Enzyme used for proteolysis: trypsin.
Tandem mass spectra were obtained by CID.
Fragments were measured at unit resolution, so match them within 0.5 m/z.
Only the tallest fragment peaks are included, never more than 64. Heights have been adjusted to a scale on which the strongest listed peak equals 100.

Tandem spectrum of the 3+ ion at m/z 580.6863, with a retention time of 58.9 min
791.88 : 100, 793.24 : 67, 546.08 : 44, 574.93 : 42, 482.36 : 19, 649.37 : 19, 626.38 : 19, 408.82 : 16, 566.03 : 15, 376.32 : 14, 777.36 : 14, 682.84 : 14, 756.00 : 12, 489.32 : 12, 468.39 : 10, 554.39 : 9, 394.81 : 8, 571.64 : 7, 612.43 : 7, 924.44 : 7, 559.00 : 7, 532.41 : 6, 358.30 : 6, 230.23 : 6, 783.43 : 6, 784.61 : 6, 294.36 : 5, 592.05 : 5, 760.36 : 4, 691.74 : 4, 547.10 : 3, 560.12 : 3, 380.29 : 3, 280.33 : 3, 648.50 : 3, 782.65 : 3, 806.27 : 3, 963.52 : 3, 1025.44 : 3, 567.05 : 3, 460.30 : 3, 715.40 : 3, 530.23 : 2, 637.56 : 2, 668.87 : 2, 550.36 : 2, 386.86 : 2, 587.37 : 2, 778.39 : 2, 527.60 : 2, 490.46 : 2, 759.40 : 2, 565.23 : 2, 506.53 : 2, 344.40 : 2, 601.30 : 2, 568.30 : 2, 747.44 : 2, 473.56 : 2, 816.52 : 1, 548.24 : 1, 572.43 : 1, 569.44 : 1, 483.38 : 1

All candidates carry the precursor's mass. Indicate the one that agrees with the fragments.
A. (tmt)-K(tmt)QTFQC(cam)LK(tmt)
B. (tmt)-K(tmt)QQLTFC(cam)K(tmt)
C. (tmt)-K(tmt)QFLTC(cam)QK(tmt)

Result: A, (tmt)-K(tmt)QTFQC(cam)LK(tmt). How many b and y ions match? 17 for A, 8 for B and 7 for C.

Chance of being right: 99%
Identified fragments: 376.32 y1 +K(tmt), 489.32 y2 +L, 649.37 y3 +C(cam), 777.36 y4 +Q, 924.44 y5 +F, 1025.44 y6 +T, 587.37 b1 +(tmt)-K(tmt), 715.40 b2 +Q, 816.52 b3 +T, 408.82 b3^2, 963.52 b4 +F, 482.36 b4^2, 546.08 b5^2 +Q, 626.38 b6^2 +C(cam), 682.84 b7^2 +L, 760.36 y4-17, 574.93 precursor-18^3, 490.46 y2 isotope, 778.39 y4 isotope